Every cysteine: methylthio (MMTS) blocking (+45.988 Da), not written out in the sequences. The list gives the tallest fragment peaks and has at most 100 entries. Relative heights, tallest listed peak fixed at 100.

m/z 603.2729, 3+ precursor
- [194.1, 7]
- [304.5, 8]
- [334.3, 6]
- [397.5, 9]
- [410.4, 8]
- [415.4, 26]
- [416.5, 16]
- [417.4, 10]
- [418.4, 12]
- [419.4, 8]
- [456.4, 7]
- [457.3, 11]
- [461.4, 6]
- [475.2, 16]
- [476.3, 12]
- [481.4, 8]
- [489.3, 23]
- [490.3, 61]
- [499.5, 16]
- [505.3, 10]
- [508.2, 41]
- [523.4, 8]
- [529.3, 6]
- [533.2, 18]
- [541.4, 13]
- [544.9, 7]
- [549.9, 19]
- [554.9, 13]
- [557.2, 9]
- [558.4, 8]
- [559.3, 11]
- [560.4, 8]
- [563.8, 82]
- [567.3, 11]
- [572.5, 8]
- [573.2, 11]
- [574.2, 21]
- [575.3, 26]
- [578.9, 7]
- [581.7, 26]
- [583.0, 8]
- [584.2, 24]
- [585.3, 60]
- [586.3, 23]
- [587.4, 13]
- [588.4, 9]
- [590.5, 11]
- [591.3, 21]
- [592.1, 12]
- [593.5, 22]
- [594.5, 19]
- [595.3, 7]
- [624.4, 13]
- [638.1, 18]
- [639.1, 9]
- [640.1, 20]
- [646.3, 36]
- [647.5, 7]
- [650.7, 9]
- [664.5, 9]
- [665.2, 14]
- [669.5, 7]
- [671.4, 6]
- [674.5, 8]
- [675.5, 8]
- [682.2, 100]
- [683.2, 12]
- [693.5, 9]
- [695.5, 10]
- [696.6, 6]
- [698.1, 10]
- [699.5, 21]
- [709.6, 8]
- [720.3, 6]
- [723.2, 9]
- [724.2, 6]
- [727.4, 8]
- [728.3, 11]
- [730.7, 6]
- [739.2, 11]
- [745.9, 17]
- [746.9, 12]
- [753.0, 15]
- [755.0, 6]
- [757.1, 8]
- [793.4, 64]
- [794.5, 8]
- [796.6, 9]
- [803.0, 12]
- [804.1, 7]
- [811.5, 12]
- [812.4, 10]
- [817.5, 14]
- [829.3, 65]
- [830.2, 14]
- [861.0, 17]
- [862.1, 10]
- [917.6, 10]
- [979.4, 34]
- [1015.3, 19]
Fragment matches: 533.2: y4, 682.2: y5 +C, 829.3: y6 +F, 1015.3: y7 +W, 508.2: y7++, 581.7: y8++ +F, 646.3: b6, 793.4: b7 +F, 979.4: b8 +W, 490.3: b8++, 563.8: b9++ +F, 695.5: b11++ +CN, 753.0: b12++ +D, 665.2: y5-NH3, 817.5: b13++ or y13-H2O++, 647.5: b6 isotope, 683.2: y5 isotope, 794.5: b7 isotope, 830.2: y6 isotope
Possible sequences:
* RALSAFFWFCNDER	99%
Modified residues: only the fixed ones
Molecular formula: C82H114N22O21S2
Calculated monoisotopic mass: 1806.7970 Da
Error: -0.1 ppm
Protein match: HMG box domain-containing protein (BEMITA_LOCUS14075, A0A9P0ALQ2)
Species: Bemisia tabaci
Neutral mass: 1806.797 Da

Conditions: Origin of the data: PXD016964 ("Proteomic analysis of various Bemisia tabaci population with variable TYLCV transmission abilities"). The sample derives from Bemisia tabaci. The sample: material: whole adult insects; medium: cotton seedlings. The proteins had been digested by trypsin. The instrument was LTQ Orbitrap Velos. Low-resolution MS/MS; allow 0.5 m/z on fragment masses.